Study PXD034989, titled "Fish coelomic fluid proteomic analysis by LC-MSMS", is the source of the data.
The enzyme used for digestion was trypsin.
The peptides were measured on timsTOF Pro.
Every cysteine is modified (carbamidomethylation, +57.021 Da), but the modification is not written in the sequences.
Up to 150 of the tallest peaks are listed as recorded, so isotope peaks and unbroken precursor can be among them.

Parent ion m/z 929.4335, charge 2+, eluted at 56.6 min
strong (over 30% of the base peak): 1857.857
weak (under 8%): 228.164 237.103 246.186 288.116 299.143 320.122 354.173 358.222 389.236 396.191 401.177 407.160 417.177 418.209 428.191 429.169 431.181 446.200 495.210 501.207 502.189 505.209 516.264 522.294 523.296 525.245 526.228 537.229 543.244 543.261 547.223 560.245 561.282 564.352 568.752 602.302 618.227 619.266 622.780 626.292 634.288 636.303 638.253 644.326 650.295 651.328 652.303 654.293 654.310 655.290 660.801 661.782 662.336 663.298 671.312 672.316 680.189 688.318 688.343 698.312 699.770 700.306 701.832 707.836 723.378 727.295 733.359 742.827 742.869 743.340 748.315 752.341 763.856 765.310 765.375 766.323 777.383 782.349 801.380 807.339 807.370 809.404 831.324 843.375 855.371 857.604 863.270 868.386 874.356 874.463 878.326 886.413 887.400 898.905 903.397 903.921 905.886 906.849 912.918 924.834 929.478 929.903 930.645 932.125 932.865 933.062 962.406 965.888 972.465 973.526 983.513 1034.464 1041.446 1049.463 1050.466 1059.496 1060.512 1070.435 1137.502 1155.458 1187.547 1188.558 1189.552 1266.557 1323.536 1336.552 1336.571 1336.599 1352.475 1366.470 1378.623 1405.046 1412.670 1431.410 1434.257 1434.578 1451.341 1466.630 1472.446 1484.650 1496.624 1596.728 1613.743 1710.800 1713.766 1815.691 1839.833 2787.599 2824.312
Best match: FPSNPQQSYSAEFEVK
Estimated confidence: 0.90
Chemical formula: C84H120N20O28 | Theoretical neutral mass: 1856.8581 Da | Precursor mass error: -3.0 ppm | Matched intensity: 66% | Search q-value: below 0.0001 | Residues whose order the peaks leave open: S10-A11, F13-K16
Annotated peaks: 418.209 -> a4; 428.191 -> b4-H2O; 429.169 -> b4-NH3; 446.200 -> b4; 522.294 -> y4; 525.245 -> b5-H2O; 526.228 -> b5-NH3; 543.261 -> b5; 651.328 -> y5; 654.293 -> b6-NH3; 655.290 -> b6-NH3 iso1; 671.312 -> b6; 698.312 -> y12-NH3^2+; 763.856 -> y13^2+; 782.349 -> b7-NH3; 807.370 -> y14^2+; 809.404 -> y7; 868.386 -> b8-H2O; 886.413 -> b8; 972.465 -> y8; 1049.463 -> b9; 1059.496 -> y9; 1187.547 -> y10; 1188.558 -> y10 iso1; 1336.571 -> b12; 1412.670 -> y12; 1466.630 -> b13-NH3; 1596.728 -> y14-NH3; 1613.743 -> y14; 1710.800 -> y15; 1857.857 -> parent